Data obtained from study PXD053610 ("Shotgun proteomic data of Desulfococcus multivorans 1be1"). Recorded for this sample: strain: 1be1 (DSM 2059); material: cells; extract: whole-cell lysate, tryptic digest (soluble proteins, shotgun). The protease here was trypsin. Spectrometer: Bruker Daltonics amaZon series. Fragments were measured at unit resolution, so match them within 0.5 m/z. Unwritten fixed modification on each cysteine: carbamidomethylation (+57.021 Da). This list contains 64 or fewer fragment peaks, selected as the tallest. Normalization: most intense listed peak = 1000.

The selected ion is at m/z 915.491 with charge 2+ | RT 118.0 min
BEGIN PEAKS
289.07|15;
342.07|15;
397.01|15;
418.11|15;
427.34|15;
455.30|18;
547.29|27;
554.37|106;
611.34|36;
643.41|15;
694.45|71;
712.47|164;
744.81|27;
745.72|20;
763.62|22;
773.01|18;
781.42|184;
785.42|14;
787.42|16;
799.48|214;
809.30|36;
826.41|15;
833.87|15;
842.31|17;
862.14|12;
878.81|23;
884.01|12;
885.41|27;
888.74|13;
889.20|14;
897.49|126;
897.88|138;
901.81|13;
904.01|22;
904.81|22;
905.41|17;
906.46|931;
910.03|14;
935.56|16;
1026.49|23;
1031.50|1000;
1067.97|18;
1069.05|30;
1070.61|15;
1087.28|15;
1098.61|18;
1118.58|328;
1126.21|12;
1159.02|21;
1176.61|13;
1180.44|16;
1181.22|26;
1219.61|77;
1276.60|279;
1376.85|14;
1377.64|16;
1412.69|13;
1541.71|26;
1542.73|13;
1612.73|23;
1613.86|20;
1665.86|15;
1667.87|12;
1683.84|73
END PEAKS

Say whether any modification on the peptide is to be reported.
None.

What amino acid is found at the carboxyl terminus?
That is lysine (K).

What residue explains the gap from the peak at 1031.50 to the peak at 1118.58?
Taking the difference yields 87.08, in agreement with serine (S), residue mass 87.03.

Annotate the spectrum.
y5+ at 547.29 | y9+ at 1031.50 | y10+ +S at 1118.58 | y11+ +T at 1219.61 | y12+ +G at 1276.60 | y14++ +LV at 744.81 | y15++ +E at 809.30 | b5+ at 554.37 | b6+ +G at 611.34 | b7+ +T at 712.47 | b8+ +S at 799.48 | b13+ at 1412.69 | b14+ +E at 1541.71 | b15+ +A at 1612.73 | b16+ +A at 1683.84 | b7-H2O+ at 694.45 | b8-H2O+ at 781.42 | precursor-H2O++ at 906.46 | b14+ iso1 at 1542.73 | b15+ iso1 at 1613.86

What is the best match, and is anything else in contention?
VIELVGTSPNSWEEAAK
Posterior probability: 0.99
Other contenders: none found

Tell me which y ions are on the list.
y5, y9, y10, y11, y12, y14 and y15.

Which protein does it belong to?
Transporter (dsmv_0115, S7TUF6), residues 8 to 24.

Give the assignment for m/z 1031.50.
The peak at m/z 1031.50 is y9+: the last 9 residues (PNSWEEAAK), charge 1+.